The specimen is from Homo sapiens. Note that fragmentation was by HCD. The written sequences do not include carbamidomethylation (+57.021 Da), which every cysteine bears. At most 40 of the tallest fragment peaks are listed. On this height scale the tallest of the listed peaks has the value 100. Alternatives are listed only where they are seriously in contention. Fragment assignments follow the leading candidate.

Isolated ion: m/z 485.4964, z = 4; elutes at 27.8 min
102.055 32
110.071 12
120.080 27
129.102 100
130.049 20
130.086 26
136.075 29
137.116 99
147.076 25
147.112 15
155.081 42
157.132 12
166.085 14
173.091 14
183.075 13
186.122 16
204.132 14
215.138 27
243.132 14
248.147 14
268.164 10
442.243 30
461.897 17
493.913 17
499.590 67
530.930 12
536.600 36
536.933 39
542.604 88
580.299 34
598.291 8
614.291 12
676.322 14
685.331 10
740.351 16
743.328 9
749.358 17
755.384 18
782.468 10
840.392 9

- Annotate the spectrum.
  147.112: y1 +K
204.132: y2 +G
755.384: y6
442.243: y7^2 +K
614.291: y10^2 +DND
461.897: y11^3 +R
499.590: y12^3 +L
542.604: y13^3 +E
580.299: y14^3 +L
598.291: b15^3
129.102: y1-H2O
130.086: y1-NH3
186.122: y2-H2O
183.075: b2-H2O
102.055: a1
173.091: a2
215.138: internal LE-CO
243.132: internal LE
136.075: immonium Y

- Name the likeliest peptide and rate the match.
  {"EALELRDNDKTRYMGK": "firm, 99%"}